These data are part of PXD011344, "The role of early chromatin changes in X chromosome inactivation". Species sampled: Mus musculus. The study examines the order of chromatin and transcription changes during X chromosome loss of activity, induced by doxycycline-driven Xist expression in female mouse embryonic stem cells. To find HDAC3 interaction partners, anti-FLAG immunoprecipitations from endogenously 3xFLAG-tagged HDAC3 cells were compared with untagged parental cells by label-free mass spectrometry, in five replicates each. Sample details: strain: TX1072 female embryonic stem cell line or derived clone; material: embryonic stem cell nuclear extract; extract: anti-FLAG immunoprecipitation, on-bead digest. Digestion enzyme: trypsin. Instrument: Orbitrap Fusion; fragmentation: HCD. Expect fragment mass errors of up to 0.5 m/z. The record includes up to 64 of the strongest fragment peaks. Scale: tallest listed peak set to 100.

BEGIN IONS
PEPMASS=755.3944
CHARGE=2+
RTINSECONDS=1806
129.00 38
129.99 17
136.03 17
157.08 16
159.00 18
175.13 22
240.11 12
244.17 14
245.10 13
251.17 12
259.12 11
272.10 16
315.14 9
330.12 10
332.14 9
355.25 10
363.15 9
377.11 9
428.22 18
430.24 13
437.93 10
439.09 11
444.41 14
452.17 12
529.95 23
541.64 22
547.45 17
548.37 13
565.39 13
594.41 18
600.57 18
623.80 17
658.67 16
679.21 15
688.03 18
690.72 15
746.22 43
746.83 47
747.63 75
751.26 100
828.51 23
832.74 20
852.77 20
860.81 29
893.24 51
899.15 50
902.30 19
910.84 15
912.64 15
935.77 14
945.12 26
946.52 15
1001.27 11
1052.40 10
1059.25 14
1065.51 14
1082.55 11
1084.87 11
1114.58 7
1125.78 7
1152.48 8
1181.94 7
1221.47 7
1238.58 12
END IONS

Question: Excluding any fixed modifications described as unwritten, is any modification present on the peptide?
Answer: No.

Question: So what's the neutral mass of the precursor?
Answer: Neutral mass = 2 × (m/z − 1.00728) = 1508.774 Da.

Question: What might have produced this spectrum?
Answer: LGQELCGMLHRPR (99%)

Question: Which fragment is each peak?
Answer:
- 746.83: precursor-H2O^2
- 175.13: y1
- 428.22: b4 or y3
- 157.08: y1-H2O
- 272.10: y2
- 1065.51: b10-NH3 or y9-NH3
- 565.39: y4
- 1238.58: b11
- 1082.55: y9 or b10
- 1221.47: b11-NH3